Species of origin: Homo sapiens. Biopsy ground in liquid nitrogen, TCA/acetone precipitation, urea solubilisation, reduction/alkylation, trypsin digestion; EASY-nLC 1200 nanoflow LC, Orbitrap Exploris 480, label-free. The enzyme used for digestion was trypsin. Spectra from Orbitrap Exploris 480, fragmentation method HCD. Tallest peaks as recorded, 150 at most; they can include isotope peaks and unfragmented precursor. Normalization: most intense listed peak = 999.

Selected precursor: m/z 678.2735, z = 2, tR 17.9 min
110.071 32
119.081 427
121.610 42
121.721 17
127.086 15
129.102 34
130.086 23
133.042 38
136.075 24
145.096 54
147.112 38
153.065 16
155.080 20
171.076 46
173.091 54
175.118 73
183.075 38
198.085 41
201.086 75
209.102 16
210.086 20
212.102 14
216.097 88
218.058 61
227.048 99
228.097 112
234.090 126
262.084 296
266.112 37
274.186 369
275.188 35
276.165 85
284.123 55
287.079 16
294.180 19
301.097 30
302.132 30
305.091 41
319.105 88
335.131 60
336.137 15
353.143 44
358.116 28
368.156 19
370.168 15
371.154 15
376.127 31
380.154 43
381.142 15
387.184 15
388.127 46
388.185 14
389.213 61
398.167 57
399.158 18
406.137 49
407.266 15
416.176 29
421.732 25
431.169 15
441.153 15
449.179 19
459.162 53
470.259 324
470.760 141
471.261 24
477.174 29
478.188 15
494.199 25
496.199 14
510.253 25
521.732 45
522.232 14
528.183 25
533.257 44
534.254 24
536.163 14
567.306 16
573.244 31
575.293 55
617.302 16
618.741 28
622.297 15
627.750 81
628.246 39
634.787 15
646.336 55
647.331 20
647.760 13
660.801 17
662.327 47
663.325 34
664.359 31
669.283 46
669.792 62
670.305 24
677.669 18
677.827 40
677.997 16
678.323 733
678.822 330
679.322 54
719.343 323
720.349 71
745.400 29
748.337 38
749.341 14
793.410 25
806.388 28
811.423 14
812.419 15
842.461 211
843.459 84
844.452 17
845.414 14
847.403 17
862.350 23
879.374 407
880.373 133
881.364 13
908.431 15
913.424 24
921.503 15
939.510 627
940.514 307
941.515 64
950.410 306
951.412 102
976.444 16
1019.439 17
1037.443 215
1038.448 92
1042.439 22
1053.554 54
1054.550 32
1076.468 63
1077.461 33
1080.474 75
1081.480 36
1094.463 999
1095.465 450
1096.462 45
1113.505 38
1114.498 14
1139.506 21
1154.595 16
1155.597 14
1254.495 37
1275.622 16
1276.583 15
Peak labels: Imm-C(cam) at 133.042; y1 at 175.118; int. GSA-H2O at 198.085; int. GSA at 216.097; int. C(+57.02)G at 218.058; a2 at 234.090; b2 at 262.084; y2 at 274.186; y2 13C at 275.188; int. C(+57.02)GS-H2O at 287.079; b3-H2O at 301.097; int. C(+57.02)GS at 305.091; b3 at 319.105; int. C(+57.02)GSA at 376.127; b4-H2O at 388.127; y3 at 389.213; b4 at 406.137; a5 at 449.179; b5-H2O at 459.162; b5 at 477.174; y4 at 575.293; y11-H2O 2+ at 618.741; y11 2+ at 627.750; y11 2+ 13C at 628.246; y5 at 662.327; y5 13C at 663.325; y6 at 719.343; y6 13C at 720.349; y7-NH3 at 862.350; y7 at 879.374; y7 13C at 880.373; y8 at 950.410; y8 13C at 951.412; y9-H2O at 1019.439; y9 at 1037.443; y9 13C at 1038.448; y10 at 1094.463; y10 13C at 1095.465; y10 13C2 at 1096.462; y11 at 1254.495
Proposed peptides:
* TC(+57.02)GSAC(+57.02)GSWDVR (prob. 99%)
Chemical formula: C53H82N18O20S2
Monoisotopic mass: 1354.5394 Da
Mass error: -5.1 ppm
Explained intensity: 45%
Cleavages seen: 11 of 11
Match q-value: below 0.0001
Species: Homo sapiens
Order taken from the database: none